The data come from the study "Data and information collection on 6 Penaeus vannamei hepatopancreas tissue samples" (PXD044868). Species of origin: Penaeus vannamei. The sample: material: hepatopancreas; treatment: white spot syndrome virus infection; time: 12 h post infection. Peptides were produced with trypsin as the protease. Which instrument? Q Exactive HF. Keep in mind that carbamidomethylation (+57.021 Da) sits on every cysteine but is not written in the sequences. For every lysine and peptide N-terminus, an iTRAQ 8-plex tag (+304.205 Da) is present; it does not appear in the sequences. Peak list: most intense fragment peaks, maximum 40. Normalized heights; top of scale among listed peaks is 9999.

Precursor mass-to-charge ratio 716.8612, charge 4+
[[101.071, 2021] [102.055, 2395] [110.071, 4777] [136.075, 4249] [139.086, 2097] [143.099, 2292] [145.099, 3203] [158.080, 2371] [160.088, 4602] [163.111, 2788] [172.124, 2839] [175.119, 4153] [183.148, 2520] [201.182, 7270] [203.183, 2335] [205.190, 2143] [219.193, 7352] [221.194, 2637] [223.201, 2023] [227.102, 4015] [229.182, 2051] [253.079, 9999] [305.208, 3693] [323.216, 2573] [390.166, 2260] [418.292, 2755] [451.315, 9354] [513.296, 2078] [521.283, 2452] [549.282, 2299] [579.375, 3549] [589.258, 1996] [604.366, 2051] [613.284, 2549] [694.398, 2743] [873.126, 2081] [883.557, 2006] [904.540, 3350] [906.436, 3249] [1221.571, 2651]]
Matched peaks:
- 451.32: y1
- 579.38: y3
- 694.40: y4
- 904.54: y6
- 521.28: b2
- 1221.57: y19-NH3^2
- 390.17: int. PEY
- 589.26: int. PEYAQ
- 101.07: immonium Q
- 102.06: immonium E
- 136.08: immonium Y
- 305.21: whole tag
Candidates: {"TDFNEEQGFPEYAQPLDGAK": "90%"}
Elemental formula: C114[13C]14H190N30[15N]2O42
Error: +1.1 ppm
Explained intensity: 30%
Cleavages seen: 5 of 19
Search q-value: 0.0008
Organism: Penaeus vannamei
Residues whose order the peaks leave open: T1-D2, F3-Q14, P15-L16, G18-A19